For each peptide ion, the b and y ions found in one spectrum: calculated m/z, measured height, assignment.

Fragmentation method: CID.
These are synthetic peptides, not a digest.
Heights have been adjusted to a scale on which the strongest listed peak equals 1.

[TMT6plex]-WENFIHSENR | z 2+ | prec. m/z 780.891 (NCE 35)
#1 1386.664: I = 0.38 b9
#2 1272.621: I = 0.49 b8
#3 1145.533: I = 0.58 y9
#4 1143.578: I = 0.14 b7
#5 1056.546: I = 0.52 b6
#6 1016.491: I = 0.65 y8
#7 919.488: I = 1.00 b5
#8 902.448: I = 0.23 y7
#9 806.403: I = 0.84 b4
#10 755.379: I = 0.62 y6
#11 693.836: I = 0.55 b9²⁺
#12 659.335: I = 0.40 b3
#13 642.295: I = 0.46 y5
#14 636.814: I = 0.08 b8²⁺
#15 573.270: I = 0.08 y9²⁺
#16 572.293: I = 0.15 b7²⁺
#17 545.292: I = 0.51 b2
#18 528.777: I = 0.19 b6²⁺
#19 505.237: I = 0.31 y4
#20 418.204: I = 0.07 y3
#21 416.250: I = 0.30 b1
#22 378.193: I = 0.02 y6²⁺
#23 321.651: I = 0.03 y5²⁺
#24 289.162: I = 0.42 y2

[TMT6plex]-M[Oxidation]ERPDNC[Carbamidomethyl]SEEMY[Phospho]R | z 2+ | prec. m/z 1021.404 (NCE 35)
#1 1867.690: I = 0.02 b12
#2 1624.660: I = 0.03 b11
#3 1536.561: I = 0.07 y11
#4 1493.620: I = 0.11 b10
#5 1380.460: I = 0.22 y10
#6 1364.577: I = 0.08 b9
#7 1283.407: I = 0.03 y9
#8 1235.535: I = 0.03 b8
#9 1168.380: I = 1.00 y8
#10 1148.503: I = 0.02 b7
#11 1054.337: I = 0.03 y7
#12 988.472: I = 0.28 b6
#13 934.349: I = 0.08 b12²⁺
#14 894.306: I = 0.25 y6
#15 874.429: I = 1.00 b5
#16 833.305: I = 0.14 y12²⁺
#17 812.834: I = 0.07 b11²⁺
#18 807.274: I = 0.02 y5
#19 768.784: I = 0.01 y11²⁺
#20 759.402: I = 0.04 b4
#21 747.314: I = 0.02 b10²⁺
#22 678.232: I = 0.10 y4
#23 662.349: I = 0.20 b3
#24 574.755: I = 0.02 b7²⁺
#25 549.189: I = 0.05 y3
#26 506.248: I = 0.03 b2
#27 418.149: I = 0.02 y2
#28 377.206: I = 0.01 b1

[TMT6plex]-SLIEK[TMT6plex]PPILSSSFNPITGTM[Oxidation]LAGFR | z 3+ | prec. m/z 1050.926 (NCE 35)
#1 1814.911: I = 0.02 y17
#2 1701.827: I = 0.02 y16
#3 1614.794: I = 0.02 y15
#4 1527.762: I = 0.01 y14
#5 1488.830: I = 0.03 b24²⁺
#6 1440.730: I = 0.01 y13
#7 1417.788: I = 0.01 y24²⁺
#8 1386.785: I = 0.01 b22²⁺
#9 1361.246: I = 0.02 y23²⁺
#10 1351.266: I = 0.01 b21²⁺
#11 1336.860: I = 0.01 b8
#12 1304.704: I = 0.02 y22²⁺
#13 1294.724: I = 0.02 b20²⁺
#14 1293.662: I = 0.03 y12
#15 1240.183: I = 0.04 y21²⁺
#16 1179.619: I = 0.10 y11
#17 1142.172: I = 0.02 b17²⁺
#18 1091.648: I = 0.06 b16²⁺
#19 1082.566: I = 0.02 y10
#20 1035.106: I = 0.03 b15²⁺
#21 1029.671: I = 1.00 b5
#22 1013.027: I = 0.02 y19²⁺
#23 986.580: I = 0.37 b14²⁺
#24 969.482: I = 0.04 y9
#25 929.558: I = 0.07 b13²⁺
#26 868.435: I = 0.03 y8
#27 856.024: I = 0.04 b12²⁺
#28 812.508: I = 0.03 b11²⁺
#29 768.992: I = 0.04 b10²⁺
#30 725.476: I = 0.08 b9²⁺
#31 672.413: I = 0.04 b4
#32 668.934: I = 0.10 b8²⁺
#33 563.330: I = 0.03 y5
#34 543.370: I = 0.03 b3
#35 515.339: I = 0.06 b5²⁺
#36 430.286: I = 0.02 b2

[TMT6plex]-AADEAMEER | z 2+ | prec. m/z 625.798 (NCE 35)
#1 1076.477: I = 0.35 b8
#2 950.388: I = 0.21 y8
#3 947.434: I = 1.00 b7
#4 879.351: I = 0.11 y7
#5 818.392: I = 0.31 b6
#6 764.324: I = 0.80 y6
#7 687.351: I = 0.24 b5
#8 635.282: I = 0.32 y5
#9 616.314: I = 0.95 b4
#10 564.245: I = 0.05 y4
#11 487.271: I = 0.98 b3
#12 433.204: I = 0.06 y3
#13 372.244: I = 0.08 b2
#14 318.145: I = 0.01 y5²⁺
#15 304.162: I = 0.66 y2
#16 301.207: I = 0.11 b1
#17 175.119: I = 0.01 y1

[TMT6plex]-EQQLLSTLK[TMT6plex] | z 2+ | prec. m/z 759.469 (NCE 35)
#1 1159.725: I = 0.45 y8
#2 1142.662: I = 0.40 b8
#3 1031.666: I = 0.30 y7
#4 1029.578: I = 0.21 b7
#5 928.530: I = 0.25 b6
#6 903.608: I = 0.47 y6
#7 841.498: I = 0.76 b5
#8 790.524: I = 0.68 y5
#9 728.414: I = 0.87 b4
#10 677.440: I = 1.00 y4
#11 615.330: I = 0.60 b3
#12 590.407: I = 0.36 y3
#13 516.337: I = 0.03 y7²⁺
#14 489.360: I = 0.41 y2
#15 487.271: I = 0.28 b2
#16 452.307: I = 0.01 y6²⁺
#17 376.276: I = 0.78 y1
#18 359.213: I = 0.40 b1
#19 339.223: I = 0.01 y4²⁺

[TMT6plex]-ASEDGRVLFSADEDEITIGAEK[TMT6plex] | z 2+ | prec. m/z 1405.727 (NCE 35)
#1 1966.022: I = 0.06 y16
#2 1963.945: I = 0.09 b16
#3 1866.953: I = 0.05 y15
#4 1850.861: I = 0.11 b15
#5 1753.869: I = 0.04 y14
#6 1721.818: I = 0.66 b14
#7 1606.801: I = 0.15 y13
#8 1519.769: I = 0.05 y12
#9 1477.748: I = 0.70 b12
#10 1448.732: I = 0.06 y11
#11 1362.721: I = 0.09 b11
#12 1333.705: I = 0.58 y10
#13 1291.684: I = 0.07 b10
#14 1255.627: I = 0.05 y21²⁺
#15 1218.092: I = 0.11 b21²⁺
#16 1204.662: I = 0.17 y9
#17 1153.571: I = 0.05 b20²⁺
#18 1147.589: I = 0.13 y19²⁺
#19 1118.053: I = 0.03 b19²⁺
#20 1089.635: I = 1.00 y8
#21 1061.565: I = 0.02 y17²⁺
#22 1057.584: I = 0.05 b8
#23 1033.000: I = 0.03 b17²⁺
#24 960.593: I = 0.15 y7
#25 944.500: I = 0.02 b7
#26 925.934: I = 0.03 b15²⁺
#27 877.438: I = 0.06 y14²⁺
#28 861.413: I = 0.04 b14²⁺
#29 847.509: I = 0.19 y6
#30 845.431: I = 0.04 b6
#31 803.899: I = 0.03 b13²⁺
#32 746.461: I = 0.09 y5
#33 689.330: I = 0.01 b5
#34 633.377: I = 0.28 y4
#35 632.309: I = 0.23 b4
#36 576.355: I = 0.04 y3
#37 517.282: I = 0.01 b3
#38 505.318: I = 0.06 y2

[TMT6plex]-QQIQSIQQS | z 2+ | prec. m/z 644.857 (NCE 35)
#1 1055.605: I = 0.38 b7
#2 931.484: I = 0.02 y8
#3 927.546: I = 1.00 b6
#4 814.462: I = 0.07 b5
#5 803.426: I = 0.02 y7
#6 727.430: I = 0.27 b4
#7 690.342: I = 0.10 y6
#8 599.371: I = 0.26 b3
#9 562.283: I = 0.17 y5
#10 486.287: I = 0.04 b2
#11 475.251: I = 0.03 y4
#12 362.167: I = 0.32 y3
#13 358.229: I = 0.03 b1
#14 234.108: I = 0.07 y2

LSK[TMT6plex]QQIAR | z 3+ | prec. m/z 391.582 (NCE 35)
#1 615.357: I = 0.10 y5
#2 558.381: I = 0.29 b3
#3 530.327: I = 0.24 y7²⁺
#4 499.813: I = 0.10 b7²⁺
#5 487.299: I = 1.00 y4
#6 464.295: I = 0.14 b6²⁺
#7 407.753: I = 0.24 b5²⁺
#8 359.240: I = 0.52 y3
#9 343.724: I = 0.14 b4²⁺
#10 308.182: I = 0.14 y5²⁺
#11 279.694: I = 0.05 b3²⁺
#12 246.156: I = 0.24 y2
#13 244.153: I = 0.10 y4²⁺
#14 201.123: I = 0.10 b2
#15 175.119: I = 0.19 y1

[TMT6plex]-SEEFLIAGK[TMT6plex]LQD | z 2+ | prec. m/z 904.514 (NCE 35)
#1 1491.826: I = 0.03 y11
#2 1433.840: I = 0.04 b9
#3 1362.783: I = 0.10 y10
#4 1233.740: I = 0.20 y9
#5 1086.672: I = 0.23 y8
#6 1076.583: I = 0.07 b8
#7 1019.561: I = 0.30 b7
#8 973.588: I = 0.34 y7
#9 948.524: I = 0.41 b6
#10 860.504: I = 0.76 y6
#11 837.995: I = 1.00 b11²⁺
#12 835.440: I = 0.63 b5
#13 789.467: I = 0.66 y5
#14 773.966: I = 0.47 b10²⁺
#15 746.416: I = 0.39 y11²⁺
#16 732.445: I = 0.26 y4
#17 722.356: I = 0.34 b4
#18 717.424: I = 0.79 b9²⁺
#19 681.895: I = 0.10 y10²⁺
#20 617.374: I = 0.03 y9²⁺
#21 575.287: I = 0.33 b3
#22 543.840: I = 0.03 y8²⁺
#23 487.298: I = 0.03 y7²⁺
#24 446.245: I = 0.17 b2
#25 430.756: I = 0.01 y6²⁺
#26 317.202: I = 0.03 b1

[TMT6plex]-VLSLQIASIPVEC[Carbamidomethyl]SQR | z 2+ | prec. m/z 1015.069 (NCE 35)
#1 1855.020: I = 0.01 b15
#2 1700.900: I = 0.12 y15
#3 1587.816: I = 0.12 y14
#4 1500.784: I = 0.09 y13
#5 1479.898: I = 0.01 b12
#6 1387.700: I = 0.13 y12
#7 1350.856: I = 0.01 b11
#8 1259.641: I = 0.28 y11
#9 1154.735: I = 0.06 b9
#10 1146.557: I = 0.43 y10
#11 1075.520: I = 0.36 y9
#12 1041.651: I = 0.22 b8
#13 988.488: I = 0.14 y8
#14 954.619: I = 0.38 b7
#15 883.581: I = 0.44 b6
#16 875.404: I = 1.00 y7
#17 778.351: I = 0.03 y6
#18 770.497: I = 0.51 b5
#19 679.283: I = 0.05 y5
#20 642.439: I = 0.12 b4
#21 550.240: I = 0.12 y4
#22 529.355: I = 0.17 b3
#23 442.323: I = 0.14 b2
#24 390.210: I = 0.02 y3
#25 329.239: I = 0.09 b1

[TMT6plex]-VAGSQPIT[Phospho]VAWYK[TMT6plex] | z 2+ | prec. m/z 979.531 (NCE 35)
#1 1629.824: I = 0.06 y12
#2 1582.787: I = 0.08 b12
#3 1558.787: I = 0.03 y11
#4 1501.765: I = 0.04 y10
#5 1419.724: I = 0.06 b11
#6 1286.675: I = 0.50 y8
#7 1233.644: I = 0.11 b10
#8 1189.622: I = 0.48 y7
#9 1162.607: I = 0.05 b9
#10 1076.538: I = 0.05 y6
#11 1063.539: I = 0.03 b8
#12 895.524: I = 0.87 y5
#13 882.525: I = 0.46 b7
#14 815.416: I = 0.09 y12²⁺
#15 796.456: I = 0.82 y4
#16 779.897: I = 0.02 y11²⁺
#17 769.441: I = 0.04 b6
#18 751.386: I = 0.10 y10²⁺
#19 725.418: I = 0.42 y3
#20 707.870: I = 0.02 y9²⁺
#21 672.388: I = 1.00 b5
#22 643.841: I = 0.03 y8²⁺
#23 595.315: I = 0.03 y7²⁺
#24 544.329: I = 0.17 b4
#25 539.339: I = 0.30 y2
#26 457.297: I = 0.11 b3
#27 400.276: I = 0.19 b2
#28 376.276: I = 0.74 y1
#29 329.239: I = 0.13 b1

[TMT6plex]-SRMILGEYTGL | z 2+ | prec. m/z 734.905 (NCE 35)
#1 1337.708: I = 0.01 b10
#2 1280.687: I = 0.03 b9
#3 1179.639: I = 0.13 b8
#4 1152.608: I = 0.04 y10
#5 1016.576: I = 0.16 b7
#6 887.533: I = 0.04 b6
#7 830.512: I = 0.13 b5
#8 752.383: I = 0.02 y7
#9 717.428: I = 0.18 b4
#10 669.358: I = 1.00 b10²⁺
#11 640.847: I = 0.63 b9²⁺
#12 639.298: I = 0.02 y6
#13 604.344: I = 0.06 b3
#14 590.323: I = 0.42 b8²⁺
#15 582.277: I = 0.01 y5
#16 576.808: I = 0.07 y10²⁺
#17 508.792: I = 0.56 b7²⁺
#18 473.303: I = 0.02 b2
#19 453.234: I = 0.02 y4
#20 444.270: I = 0.03 b6²⁺
#21 415.760: I = 0.05 b5²⁺
#22 317.202: I = 0.08 b1
#23 290.171: I = 0.03 y3